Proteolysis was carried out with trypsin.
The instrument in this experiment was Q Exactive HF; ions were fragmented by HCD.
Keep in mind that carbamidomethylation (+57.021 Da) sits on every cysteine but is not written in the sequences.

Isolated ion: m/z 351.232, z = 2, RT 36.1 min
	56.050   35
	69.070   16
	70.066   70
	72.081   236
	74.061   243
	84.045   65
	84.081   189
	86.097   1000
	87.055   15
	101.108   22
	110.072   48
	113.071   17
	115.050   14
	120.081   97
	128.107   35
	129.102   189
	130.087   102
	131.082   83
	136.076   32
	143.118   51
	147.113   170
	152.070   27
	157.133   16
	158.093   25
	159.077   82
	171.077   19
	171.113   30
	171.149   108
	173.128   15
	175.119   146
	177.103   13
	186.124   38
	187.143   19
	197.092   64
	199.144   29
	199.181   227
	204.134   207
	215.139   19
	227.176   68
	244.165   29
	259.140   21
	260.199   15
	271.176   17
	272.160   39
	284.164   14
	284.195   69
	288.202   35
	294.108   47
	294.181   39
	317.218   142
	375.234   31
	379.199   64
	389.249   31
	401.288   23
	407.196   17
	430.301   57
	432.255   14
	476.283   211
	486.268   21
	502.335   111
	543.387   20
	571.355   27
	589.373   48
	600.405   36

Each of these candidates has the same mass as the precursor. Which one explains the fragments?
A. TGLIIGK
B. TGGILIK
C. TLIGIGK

TGLIIGK, choice A. Compare the matched b and y ions: 8 for A, 5 for B and 6 for C.

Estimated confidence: 0.99
Labelled peaks: 74.06 = a1, 84.08 = K-NH3 immonium, 86.10 = L/I immonium, 101.11 = K immonium, 129.10 = y1-H2O, 130.09 = y1-NH3, 131.08 = a2, 143.12 = internal GL-CO, 147.11 = y1, 159.08 = b2, 171.11 = internal GL, 186.12 = y2-H2O, 199.18 = internal LI-CO, 204.13 = y2, 227.18 = internal LI, 244.17 = a3, 272.16 = b3, 284.20 = internal GLI, 317.22 = y3, 430.30 = y4, 543.39 = y5, 600.41 = y6